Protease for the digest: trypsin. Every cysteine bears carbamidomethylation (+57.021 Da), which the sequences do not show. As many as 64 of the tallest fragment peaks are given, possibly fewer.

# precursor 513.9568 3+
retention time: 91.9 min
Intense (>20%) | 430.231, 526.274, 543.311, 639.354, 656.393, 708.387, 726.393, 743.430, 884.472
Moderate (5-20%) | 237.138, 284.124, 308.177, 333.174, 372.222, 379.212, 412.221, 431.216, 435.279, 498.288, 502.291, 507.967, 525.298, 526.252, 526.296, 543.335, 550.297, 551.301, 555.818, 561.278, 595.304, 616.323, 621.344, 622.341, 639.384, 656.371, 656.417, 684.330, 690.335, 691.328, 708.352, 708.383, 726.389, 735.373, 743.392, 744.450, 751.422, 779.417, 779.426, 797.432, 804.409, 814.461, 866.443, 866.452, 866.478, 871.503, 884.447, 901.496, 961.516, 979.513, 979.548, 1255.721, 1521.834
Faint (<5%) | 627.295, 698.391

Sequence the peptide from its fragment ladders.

The precursor's neutral mass is 1538.849 Da, given m/z 513.9568 and charge 3+.

y ladder, starting at 19.018 for water plus a proton, read from the C-terminus:
y(n) 333.174: +314.156 = a gap that could be K + W, or Q + W
y(n) 430.231: +97.057 = P
y(n) 543.311: +113.080 = L/I
y(n) 656.393: +113.082 = L/I
y(n) 743.430: +87.037 = S
y(n) 814.461: +71.031 = A
y(n) 901.496: +87.035 = S
From the last y ion to the whole peptide (MH+): 638.36 = an unassigned stretch

Beginning at a proton (1.007), read the b ions from the N-terminus:
b2 237.138: +236.131 = a gap that could be H + V
b3 308.177: +71.039 = A
b4 379.212: +71.035 = A
b5 526.274: +147.062 = F
b6 639.354: +113.080 = L/I
b7 726.393: +87.039 = S
b8 797.432: +71.039 = A
b9 884.472: +87.040 = S

That gives [gap 236.131]AAFLSASLLP[gap 314.156]; these steps do not settle the rest. L = Leu or Ile.

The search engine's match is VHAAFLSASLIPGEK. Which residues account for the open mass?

The gap of 236.131 is VH, calculated 236.127.
The gap of 314.156 is GEK, calculated 314.159.
Whole peptide: calculated 1538.846 Da, measured 1538.849.

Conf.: 0.99
Peak assignments: 237.14 is b2; 284.12 is int PGE; 308.18 is b3; 333.17 is y3; 372.22 is y7++; 379.21 is b4; 412.22 is y4-H2O; 430.23 is y4; 525.30 is y5-H2O; 526.27 is b5; 526.30 is y5-NH3; 543.31 is y5; 555.82 is b11++; 621.34 is b6-H2O; 639.35 is b6; 639.38 is y6-NH3; 656.39 is y6; 708.38 is b7-H2O; 726.39 is b7; 743.43 is y7; 779.42 is b8-H2O; 797.43 is b8; 814.46 is y8; 866.45 is b9-H2O; 884.47 is b9; 901.50 is y9; 979.55 is b10-H2O